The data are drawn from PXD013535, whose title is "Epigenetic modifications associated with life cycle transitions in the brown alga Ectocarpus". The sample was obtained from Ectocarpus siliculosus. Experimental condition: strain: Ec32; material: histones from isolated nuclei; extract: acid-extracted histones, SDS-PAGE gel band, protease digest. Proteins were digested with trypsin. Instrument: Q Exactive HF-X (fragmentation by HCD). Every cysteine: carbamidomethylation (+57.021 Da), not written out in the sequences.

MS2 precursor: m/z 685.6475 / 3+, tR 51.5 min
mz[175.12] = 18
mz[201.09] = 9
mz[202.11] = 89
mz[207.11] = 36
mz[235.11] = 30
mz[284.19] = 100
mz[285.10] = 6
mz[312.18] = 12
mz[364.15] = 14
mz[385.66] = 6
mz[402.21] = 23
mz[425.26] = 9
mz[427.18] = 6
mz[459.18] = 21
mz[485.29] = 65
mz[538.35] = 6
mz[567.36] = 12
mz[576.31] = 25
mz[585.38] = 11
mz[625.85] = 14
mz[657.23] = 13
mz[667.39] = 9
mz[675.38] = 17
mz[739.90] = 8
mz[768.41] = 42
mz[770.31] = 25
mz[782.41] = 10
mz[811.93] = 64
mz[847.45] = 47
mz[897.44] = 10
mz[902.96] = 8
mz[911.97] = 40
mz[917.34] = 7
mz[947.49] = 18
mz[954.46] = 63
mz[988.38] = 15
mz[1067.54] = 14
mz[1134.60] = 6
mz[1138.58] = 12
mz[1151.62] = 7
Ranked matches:
- M(+15.99)HQDELM(+15.99)ALGDDELIHR (0.99)
Calculated mass: 2053.9197 Da
Precursor mass error: +0.5 ppm
Matched intensity: 27%
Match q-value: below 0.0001
Source protein: carbonic anhydrase (Esi_0368_0022, D8LLJ1)
Protein positions: 303-319
Observed mass: 2053.921 Da
Order not fixed by the main ion series: M1-H2, Q3-E5
Identified fragments: 954.46 (y8), 770.31 (b6), 459.18 (b7++), 175.12 (y1), 988.38 (b8), 1067.54 (y9), 657.23 (b5), 1138.58 (y10), 312.18 (y2), 897.44 (y7), 782.41 (y6), 667.39 (y5), 425.26 (y3), 917.34 (b7), 538.35 (y4), 285.10 (b2), 385.66 (b6++)